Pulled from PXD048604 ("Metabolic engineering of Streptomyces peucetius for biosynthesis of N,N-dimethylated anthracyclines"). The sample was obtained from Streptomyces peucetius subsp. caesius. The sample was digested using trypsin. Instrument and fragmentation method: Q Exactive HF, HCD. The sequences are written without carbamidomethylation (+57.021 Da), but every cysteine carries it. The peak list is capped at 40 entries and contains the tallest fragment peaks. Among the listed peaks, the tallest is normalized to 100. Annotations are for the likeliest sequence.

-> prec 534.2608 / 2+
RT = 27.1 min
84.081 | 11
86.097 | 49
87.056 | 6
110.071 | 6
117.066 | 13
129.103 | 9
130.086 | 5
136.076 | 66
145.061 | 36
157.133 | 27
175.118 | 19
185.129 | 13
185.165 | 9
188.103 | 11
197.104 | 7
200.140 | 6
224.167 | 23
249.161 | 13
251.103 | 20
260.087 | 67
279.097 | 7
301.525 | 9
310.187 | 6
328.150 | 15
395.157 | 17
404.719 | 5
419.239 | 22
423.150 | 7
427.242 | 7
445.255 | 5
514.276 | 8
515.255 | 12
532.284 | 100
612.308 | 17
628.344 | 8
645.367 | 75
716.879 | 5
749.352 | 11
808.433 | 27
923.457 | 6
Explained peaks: y5 = 532.28, y6 = 645.37, b3 = 260.09, imm Y = 136.08, imm L/I = 86.10, b2 = 145.06, y7 = 808.43, internal-DY-CO = 251.10, a4 = 395.16, a2 = 117.07, y5-NH3 = 515.26, b7 = 749.35, y5-H2O = 514.28, y6-NH3 = 628.34, internal-GRVN = 427.24, b4 = 423.15, internal-DY = 279.10, imm N = 87.06, y8 = 923.46, y7^2+ = 404.72
Top candidate: SGDYLGRVNS [99%]
Modifications: none; Calculated monoisotopic mass: 1066.5043 Da; Error: +2.5 ppm; Intensity explained: 70%; Taxon: Streptomyces peucetius; Measured neutral mass: 1066.507 Da